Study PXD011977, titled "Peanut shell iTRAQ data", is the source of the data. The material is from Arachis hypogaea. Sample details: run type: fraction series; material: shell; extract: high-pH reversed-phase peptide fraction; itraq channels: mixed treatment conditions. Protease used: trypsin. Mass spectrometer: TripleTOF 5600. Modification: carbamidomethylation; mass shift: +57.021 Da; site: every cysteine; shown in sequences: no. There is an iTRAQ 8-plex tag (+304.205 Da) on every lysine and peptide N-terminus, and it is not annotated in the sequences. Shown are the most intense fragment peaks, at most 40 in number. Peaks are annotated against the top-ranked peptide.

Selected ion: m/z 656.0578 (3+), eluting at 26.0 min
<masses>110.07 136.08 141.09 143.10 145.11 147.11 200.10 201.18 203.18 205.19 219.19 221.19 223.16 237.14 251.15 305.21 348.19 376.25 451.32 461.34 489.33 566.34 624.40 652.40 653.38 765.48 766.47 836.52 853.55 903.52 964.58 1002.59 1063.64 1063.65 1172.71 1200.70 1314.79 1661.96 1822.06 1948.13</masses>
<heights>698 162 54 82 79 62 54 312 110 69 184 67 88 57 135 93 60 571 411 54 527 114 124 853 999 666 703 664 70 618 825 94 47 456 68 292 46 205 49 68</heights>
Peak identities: {"110.07": "Imm-H", "136.08": "Imm-Y", "200.10": "int AQ", "223.16": "int HL-CO", "237.14": "int VH", "251.15": "int HL", "305.21": "cleaved tag", "376.25": "b1", "451.32": "y1", "461.34": "a2", "489.33": "b2", "566.34": "y2", "624.40": "a3", "652.40": "b3", "653.38": "y3", "765.48": "b4", "766.47": "y4", "836.52": "b5", "903.52": "y5", "964.58": "b6", "1002.59": "y6", "1063.65": "b7", "1172.71": "a8", "1200.70": "b8", "1314.79": "y9"}
Shortlist: {"ALYLAQVHLSDK": "99%"}
Chemical formula: C76[13C]14H148N22[15N]2O24 | Calculated mass: 1965.1509 Da | Explained intensity: 86% | Bonds covered: 11 of 11 | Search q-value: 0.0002 | Neutral mass: 1965.152 Da